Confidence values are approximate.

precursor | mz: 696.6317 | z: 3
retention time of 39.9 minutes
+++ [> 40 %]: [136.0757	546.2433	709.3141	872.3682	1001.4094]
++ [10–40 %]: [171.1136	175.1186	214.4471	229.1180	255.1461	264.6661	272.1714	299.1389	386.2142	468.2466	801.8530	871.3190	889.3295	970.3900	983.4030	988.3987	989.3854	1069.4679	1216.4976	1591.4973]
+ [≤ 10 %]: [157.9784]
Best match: EEYGH[Carbamidomethyl]SEVVEYYC[Carbamidomethyl]NPR (confidence 0.40); or [Carbamidomethyl]-EEYGHSEVVEYYC[Carbamidomethyl]NPR (confidence 0.10); or EE[Carbamidomethyl]YGHSEVVEYYC[Carbamidomethyl]NPR (confidence 0.05); or E[Carbamidomethyl]EYGHSEVVEYYC[Carbamidomethyl]NPR (confidence 0.05)
Peaks accounted for (best match):
136.0757 Imm-Y
175.1186 y1
229.1180 internal-EV
255.1461 y2-NH3
272.1714 y2
386.2142 y3
546.2433 y4
709.3141 y5
871.3190 b7-H2O
872.3682 y6
889.3295 b7
970.3900 b8-H2O
983.4030 y7-H2O
988.3987 b8
1001.4094 y7
1216.4976 b10

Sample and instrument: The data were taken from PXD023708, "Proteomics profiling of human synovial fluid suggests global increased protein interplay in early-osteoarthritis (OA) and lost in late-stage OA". This one is from Homo sapiens. Experimental condition: material: synovial fluid; clinical group: knee osteoarthritis. Digestion protease: trypsin. Instrument: Q Exactive HF-X; fragmentation: HCD.